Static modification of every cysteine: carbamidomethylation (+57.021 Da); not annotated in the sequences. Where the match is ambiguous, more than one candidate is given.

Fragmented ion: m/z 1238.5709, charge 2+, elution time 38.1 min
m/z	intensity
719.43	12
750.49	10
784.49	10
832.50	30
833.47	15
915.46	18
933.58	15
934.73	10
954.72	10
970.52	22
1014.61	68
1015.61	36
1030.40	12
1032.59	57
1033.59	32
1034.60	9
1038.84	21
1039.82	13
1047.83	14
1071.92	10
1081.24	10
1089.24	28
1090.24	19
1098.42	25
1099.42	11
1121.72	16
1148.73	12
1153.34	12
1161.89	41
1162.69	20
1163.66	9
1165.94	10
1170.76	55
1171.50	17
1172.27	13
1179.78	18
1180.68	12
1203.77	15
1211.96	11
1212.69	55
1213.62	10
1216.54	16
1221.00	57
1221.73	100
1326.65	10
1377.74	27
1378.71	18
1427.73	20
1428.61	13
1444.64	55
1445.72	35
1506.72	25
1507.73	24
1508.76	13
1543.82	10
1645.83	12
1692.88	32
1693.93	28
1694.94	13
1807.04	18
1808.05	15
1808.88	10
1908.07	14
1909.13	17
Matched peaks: 784.49 y7+, 970.52 y8+, 1444.64 y12+, 1543.82 y13+, 719.43 b6+, 832.50 b7+, 933.58 b8+, 1032.59 b9+, 1377.74 b12+, 1506.72 b13+, 1692.88 b14+, 1908.07 b16+, 915.46 b8-H2O+, 1014.61 b9-H2O+, 833.47 b7+ isotope, 934.73 b8+ isotope, 1015.61 b9-H2O+ isotope, 1033.59 b9+ isotope, 1378.71 b12+ isotope, 1445.72 y12+ isotope, 1507.73 b13+ isotope, 1693.93 b14+ isotope, 1909.13 b16+ isotope
Best hit: YFAHSILTVSEEEWNTGQTYT
How sure: very high
Modified residues: none
Chemical formula: C112H158N26O38
Matched intensity: 43%
Bond coverage: 8 of 20
Protein match: Immunoglobulin mu heavy chain (P0DOX6)
Protein positions: 515-535
Taxon: Homo sapiens
Neutral mass: 2475.127 Da
Peptide ends: one end was not made by the enzyme

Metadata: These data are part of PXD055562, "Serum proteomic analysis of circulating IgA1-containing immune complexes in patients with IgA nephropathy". The sample was obtained from Homo sapiens. The study asks which serum proteins travel with IgA1 in circulating immune complexes in IgA nephropathy. Serum IgA1 from patients and healthy controls was purified and separated by size exclusion chromatography into three molecular forms: immune complexes, polymeric IgA1 and monomeric IgA1. Each form was proteolytically digested and its proteome profiled by LC-MS. The sample: material: blood serum. Protease: trypsin. The measurements were made on LTQ Orbitrap Velos. Low-resolution MS/MS; allow 0.5 m/z on fragment masses.